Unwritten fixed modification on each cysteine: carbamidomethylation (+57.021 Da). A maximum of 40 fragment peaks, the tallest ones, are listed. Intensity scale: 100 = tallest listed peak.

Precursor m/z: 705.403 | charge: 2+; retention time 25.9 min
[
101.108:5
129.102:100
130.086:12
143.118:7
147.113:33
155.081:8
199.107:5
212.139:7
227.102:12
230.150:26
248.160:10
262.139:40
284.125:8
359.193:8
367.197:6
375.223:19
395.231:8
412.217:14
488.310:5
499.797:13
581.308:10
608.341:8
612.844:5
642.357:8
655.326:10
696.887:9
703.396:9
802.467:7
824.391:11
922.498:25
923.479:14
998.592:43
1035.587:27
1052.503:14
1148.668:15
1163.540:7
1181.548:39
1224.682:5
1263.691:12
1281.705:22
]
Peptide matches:
1. KGPEPVVSQIIDK | 0.99
Explained intensity: 71%; Bonds covered: 9 of 12; Order not fixed by the main ion series: P3-E4, P5-V6, S8-Q9
Peak assignments: y1-H2O = 129.10 | y9 = 998.59 | y2 = 262.14 | y1 = 147.11 | b10 = 1035.59 | b9 = 922.50 | y12 = 1281.71 | y3 = 375.22 | b11 = 1148.67 | b4 = 412.22 | y9^2+ = 499.80 | y1-NH3 = 130.09 | b12 = 1263.69 | internal PE = 227.10 | y6 = 703.40 | prec-NH3^2+ = 696.89 | internal GPE = 284.13 | internal GP = 155.08 | b6 = 608.34 | y7 = 802.47 | y11^2+ = 612.84 | a1 = 101.11 | internal PE-CO = 199.11 | y11 = 1224.68 | y4 = 488.31

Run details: The sample under study is from Homo sapiens. Sample details: run type: fraction series; strain: Hep3B; material: cells; health: hepatocellular carcinoma; method: Q Exactive, data-dependent LC-MS/MS; fraction: fraction 1. MS/MS fragmentation: HCD.